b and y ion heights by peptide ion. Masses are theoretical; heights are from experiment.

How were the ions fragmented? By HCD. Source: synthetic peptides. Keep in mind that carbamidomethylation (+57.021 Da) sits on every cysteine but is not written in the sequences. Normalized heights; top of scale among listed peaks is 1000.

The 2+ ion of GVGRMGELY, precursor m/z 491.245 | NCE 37
157.097=50 b2
182.081=520 y1
295.165=70 y2
370.220=100 b4
501.260=20 b5
558.282=70 b6
687.324=1000 b7
800.408=110 b8
825.392=240 y7

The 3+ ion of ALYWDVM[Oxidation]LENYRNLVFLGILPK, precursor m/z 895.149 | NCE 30
147.113=90 y1
185.128=370 b2
244.166=1000 y2
348.192=270 b3
357.250=260 y3
527.355=120 y5
534.271=70 b4
635.406=30 y11++
640.439=70 y6
649.298=80 b5
716.937=30 y12++
748.366=30 b6
773.959=140 y13++
787.508=160 y7
838.480=160 y14++
886.576=60 y8
895.022=250 y15++
968.540=320 y16++
1018.074=300 y17++
1075.588=860 y18++
1168.627=450 y19++
1250.159=190 y20++

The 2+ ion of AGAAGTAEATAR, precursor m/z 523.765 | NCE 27
129.066=90 b2
175.119=30 y1
200.103=530 b3
246.156=40 y2
271.140=250 b4
328.162=90 b5
347.204=60 y3
360.188=20 y7++
388.698=20 y8++
418.241=160 y4
424.217=60 y9++
429.209=60 b6
459.736=70 y10++
488.246=20 y11++
500.246=30 b7
547.283=320 y5
618.321=510 y6
629.289=20 b8
719.368=330 y7
776.390=1000 y8
847.427=280 y9
918.464=30 y10
975.485=10 y11

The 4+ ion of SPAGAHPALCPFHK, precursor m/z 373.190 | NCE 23
147.113=100 y1
185.092=240 b2
256.129=40 b3
261.127=100 b6++
264.650=140 y4++
284.172=190 y2
323.837=720 y8+++
344.665=50 y5++
345.172=150 b8++
369.524=50 y9+++
384.188=50 b5
393.203=40 y10+++
401.207=40 y6++
401.714=120 b9++
412.210=290 y11+++
431.240=90 y3
435.889=1000 y12+++
436.726=50 y7++
448.549=20 b13+++
468.240=820 y13+++
481.729=50 b10++
485.252=640 y8++
521.247=50 b6
528.293=800 y4
553.782=70 y9++
589.300=70 y10++
617.811=280 y11++
653.330=130 y12++
688.324=120 y5
689.337=60 b8
801.408=90 y6
802.421=60 b9
872.445=40 y7
969.497=60 y8

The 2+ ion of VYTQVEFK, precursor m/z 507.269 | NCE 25
147.113=30 y1
263.139=280 b2
294.181=100 y2
364.187=30 b3
376.203=40 y6++
423.224=40 y3
457.735=60 y7++
492.245=10 b4
522.292=80 y4
650.351=100 y5
751.398=1000 y6
914.462=230 y7

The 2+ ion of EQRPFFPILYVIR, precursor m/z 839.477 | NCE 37
175.119=450 y1
258.108=60 b2
288.203=70 y2
387.271=70 y3
403.203=50 b6++
414.210=450 b3
437.281=20 y7++
451.730=130 b7++
508.272=90 b8++
550.335=60 y4
564.814=120 b9++
632.876=20 y10++
646.345=20 b10++
658.331=20 b5
663.419=70 y5
710.927=80 y11++
774.956=720 y12++
776.503=50 y6
805.399=160 b6
873.556=580 y7
1015.536=210 b8
1020.624=210 y8
1128.620=200 b9
1167.693=100 y9
1264.745=1000 y10
1291.683=90 b10
1390.752=60 b11
1503.836=20 b12

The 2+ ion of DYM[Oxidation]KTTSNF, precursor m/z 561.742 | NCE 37
166.086=1000 y1
279.098=330 b2
280.129=180 y2
367.161=30 y3
422.181=50 b7++
426.133=530 b3
468.209=30 y4
554.228=90 b4
569.257=40 y5
655.276=190 b5
697.352=200 y6
756.323=70 b6
843.355=50 b7
844.387=110 y7
957.398=30 b8

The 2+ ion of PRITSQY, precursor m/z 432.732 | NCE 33
182.081=1000 y1
234.650=130 b4++
254.161=540 b2
278.166=90 b5++
342.195=50 b6++
367.245=180 b3
468.293=450 b4
555.325=840 b5
683.383=810 b6

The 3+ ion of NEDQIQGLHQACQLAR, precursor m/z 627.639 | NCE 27
175.119=30 y1
244.093=290 b2
246.156=20 y2
359.120=60 b3
487.178=70 b4
487.299=20 y4
492.246=150 y8++
548.788=20 y9++
577.298=330 y10++
600.262=30 b5
641.328=270 y11++
647.329=50 y5
697.870=370 y12++
718.366=100 y6
761.899=220 y13++
819.412=1000 y14++
846.425=130 y7
883.934=80 y15++
983.484=110 y8
1153.589=80 y10
1281.648=30 y11

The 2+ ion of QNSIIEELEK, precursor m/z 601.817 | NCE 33
147.113=190 y1
243.109=130 b2
276.155=190 y2
330.141=70 b3
380.708=20 y6++
389.239=200 y3
518.282=220 y4
647.325=530 y5
760.409=1000 y6
873.493=180 y7
960.525=300 y8
1056.521=10 b9
1074.568=80 y9

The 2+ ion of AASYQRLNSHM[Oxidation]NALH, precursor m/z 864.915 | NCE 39
143.081=90 b2
156.077=1000 y1
230.114=70 b3
269.161=150 y2
340.198=40 y3
454.241=40 y4
521.235=20 b5
564.781=130 b10++
601.276=30 y5
638.299=70 b11++
677.337=100 b6
695.320=100 b12++
730.839=30 b13++
790.421=40 b7
904.464=140 b8
991.496=220 b9
1128.554=120 b10

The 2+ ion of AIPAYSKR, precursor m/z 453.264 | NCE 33
175.119=110 y1
185.128=60 b2
277.158=10 y4++
303.214=20 y2
312.677=40 y5++
361.203=1000 y6++
390.246=90 y3
553.309=420 y4
624.346=460 y5
721.399=740 y6

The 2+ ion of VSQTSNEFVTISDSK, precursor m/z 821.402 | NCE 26
147.113=93 y1
187.108=81 b2
234.145=291 y2
315.166=81 b3
349.172=151 y3
416.214=174 b4
436.204=837 y4
549.288=279 y5
617.289=81 b6
650.336=1000 y6
728.352=279 y13++
746.332=70 b7
749.404=349 y7
771.868=116 y14++
893.400=81 b8
896.472=546 y8
992.468=93 b9
1025.515=244 y9
1139.558=488 y10
1206.600=70 b11
1226.590=709 y11
1327.638=698 y12